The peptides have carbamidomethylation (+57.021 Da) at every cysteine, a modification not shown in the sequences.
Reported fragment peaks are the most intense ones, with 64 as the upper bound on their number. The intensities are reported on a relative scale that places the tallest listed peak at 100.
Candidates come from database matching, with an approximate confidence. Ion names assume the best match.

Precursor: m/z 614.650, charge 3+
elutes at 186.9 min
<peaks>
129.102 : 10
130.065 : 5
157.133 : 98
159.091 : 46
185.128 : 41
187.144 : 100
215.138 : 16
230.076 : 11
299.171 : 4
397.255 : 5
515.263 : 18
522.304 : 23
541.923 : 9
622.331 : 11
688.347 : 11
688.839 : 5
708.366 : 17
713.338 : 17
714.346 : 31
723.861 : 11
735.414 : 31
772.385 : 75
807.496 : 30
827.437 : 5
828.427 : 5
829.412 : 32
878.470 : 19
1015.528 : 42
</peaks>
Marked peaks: 157.133 [a_2]; 185.128 [b_2]; 299.171 [b_3]; 515.263 [y_14+++]; 522.304 [y_4]; 688.347 [y_12++]; 708.366 [y_6]; 723.861 [y_13++]; 772.385 [y_14++]; 829.412 [y_15++]; 878.470 [y_8]; 1015.528 [y_9]
First choice: AINPACTVHAVADFVTR
P(correct): 0.99
Modifications: only the fixed ones | Formula: C80H128N24O24S | Cleavages seen: 8 of 16 | Protein's organism: Pseudomonas putida

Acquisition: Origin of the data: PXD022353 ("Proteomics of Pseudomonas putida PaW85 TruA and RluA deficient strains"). Source organism: Pseudomonas putida KT2440. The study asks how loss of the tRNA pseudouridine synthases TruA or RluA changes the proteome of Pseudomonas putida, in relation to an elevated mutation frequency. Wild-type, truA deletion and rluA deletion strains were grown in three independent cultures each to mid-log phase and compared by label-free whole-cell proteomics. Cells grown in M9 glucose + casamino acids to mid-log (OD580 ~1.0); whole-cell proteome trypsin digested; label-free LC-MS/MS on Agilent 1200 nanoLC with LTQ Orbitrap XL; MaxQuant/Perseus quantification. The sample: strain: PaW85 (KT2440 isogenic); material: whole cells; genotype: rluA deletion; medium: M9 glucose + casamino acids; time: mid-log phase. Peptides were generated by digestion with trypsin. Measured on LTQ Orbitrap XL.